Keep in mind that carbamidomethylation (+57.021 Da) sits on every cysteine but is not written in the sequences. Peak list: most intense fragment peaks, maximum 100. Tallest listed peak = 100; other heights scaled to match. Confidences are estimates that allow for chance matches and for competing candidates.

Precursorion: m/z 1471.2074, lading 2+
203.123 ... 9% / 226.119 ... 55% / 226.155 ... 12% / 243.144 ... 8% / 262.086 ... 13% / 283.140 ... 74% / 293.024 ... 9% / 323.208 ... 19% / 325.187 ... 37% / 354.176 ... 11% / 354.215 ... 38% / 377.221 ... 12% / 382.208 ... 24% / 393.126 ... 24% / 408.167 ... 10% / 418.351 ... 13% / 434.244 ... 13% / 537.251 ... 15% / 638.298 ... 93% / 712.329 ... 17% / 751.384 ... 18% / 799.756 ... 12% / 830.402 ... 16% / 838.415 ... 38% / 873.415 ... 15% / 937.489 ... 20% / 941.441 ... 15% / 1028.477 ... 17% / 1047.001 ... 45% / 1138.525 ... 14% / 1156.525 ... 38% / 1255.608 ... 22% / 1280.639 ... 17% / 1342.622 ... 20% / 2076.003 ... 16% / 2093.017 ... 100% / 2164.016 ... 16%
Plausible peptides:
  GPQVYTMAPPKEEMTQSQVSITCMVK at M+1 90%
Mods: only the fixed ones
Matched intensity: 72%
Bonds covered: 10 of 25
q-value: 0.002
Matched peaks: y3 (377.22), y4 (537.25), y5 (638.30), y6 (751.38), y7 (838.42), y8 (937.49), y11 (1280.64), y18 (2093.02), y18(2+) (1047.00), b3 (283.14), b4 (382.21), y16-NH3(2+) (941.44), a4 (354.22), internal PQ (226.12), internal PK (226.16), internal TC (262.09), internal PPK (323.21), internal PQV (325.19), internal TCM (393.13), internal PPKEEM (712.33)

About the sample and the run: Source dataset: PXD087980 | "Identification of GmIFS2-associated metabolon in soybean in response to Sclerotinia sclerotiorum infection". The sample material stems from Glycine max. Experimental condition: strain: Williams 82; material: stem; genotype: GmIFS2-YFP transgenic; treatment: Sclerotinia sclerotiorum infection; extract: anti-GFP co-immunoprecipitation. The peptides come from proteins digested with trypsin. The experiment used Q Exactive as its mass spectrometer.